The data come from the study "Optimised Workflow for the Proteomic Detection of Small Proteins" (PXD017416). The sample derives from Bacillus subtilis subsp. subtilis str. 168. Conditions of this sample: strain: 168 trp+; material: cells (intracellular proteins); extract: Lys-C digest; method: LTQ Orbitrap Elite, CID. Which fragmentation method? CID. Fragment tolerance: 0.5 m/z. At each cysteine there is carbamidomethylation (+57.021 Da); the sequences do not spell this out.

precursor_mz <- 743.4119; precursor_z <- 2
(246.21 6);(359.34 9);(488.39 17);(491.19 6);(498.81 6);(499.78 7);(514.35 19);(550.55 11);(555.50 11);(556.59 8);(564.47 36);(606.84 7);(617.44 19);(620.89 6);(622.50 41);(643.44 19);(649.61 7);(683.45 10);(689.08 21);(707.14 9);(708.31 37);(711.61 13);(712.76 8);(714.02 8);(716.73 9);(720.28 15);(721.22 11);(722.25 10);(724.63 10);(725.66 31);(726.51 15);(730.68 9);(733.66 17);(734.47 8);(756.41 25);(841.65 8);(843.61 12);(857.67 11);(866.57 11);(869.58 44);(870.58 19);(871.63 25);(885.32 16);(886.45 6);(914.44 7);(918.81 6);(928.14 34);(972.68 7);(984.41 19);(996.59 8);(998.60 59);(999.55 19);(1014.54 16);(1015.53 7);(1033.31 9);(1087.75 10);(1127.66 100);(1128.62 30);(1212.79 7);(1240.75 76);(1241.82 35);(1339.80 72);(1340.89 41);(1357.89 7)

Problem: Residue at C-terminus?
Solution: Lysine (K)

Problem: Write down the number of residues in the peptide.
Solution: 12 residues long.

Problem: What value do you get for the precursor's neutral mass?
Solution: Using (m/z − 1.00728) × 2, the mass is 1484.809 Da.

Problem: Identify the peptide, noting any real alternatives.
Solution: LERDELIEELVK, secure, 99%

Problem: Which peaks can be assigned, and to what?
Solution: 246.21: y2+, 359.34: y3+, 488.39: y4+, 499.78: b8++, 514.35: b4+, 564.47: b9++, 617.44: y5+, 620.89: b10++, 622.50: y10++, 643.44: b5+, 756.41: b6+, 841.65: a7+, 843.61: y7+, 869.58: b7+, 870.58: b7+ isotope, 972.68: y8+, 998.60: b8+, 999.55: b8+ isotope, 1087.75: y9+, 1127.66: b9+, 1128.62: b9+ isotope, 1212.79: a10+, 1240.75: b10+, 1241.82: b10+ isotope, 1339.80: b11+, 1340.89: b11+ isotope

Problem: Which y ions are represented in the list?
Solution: y2, y3, y4, y5, y7, y8, y9 and y10.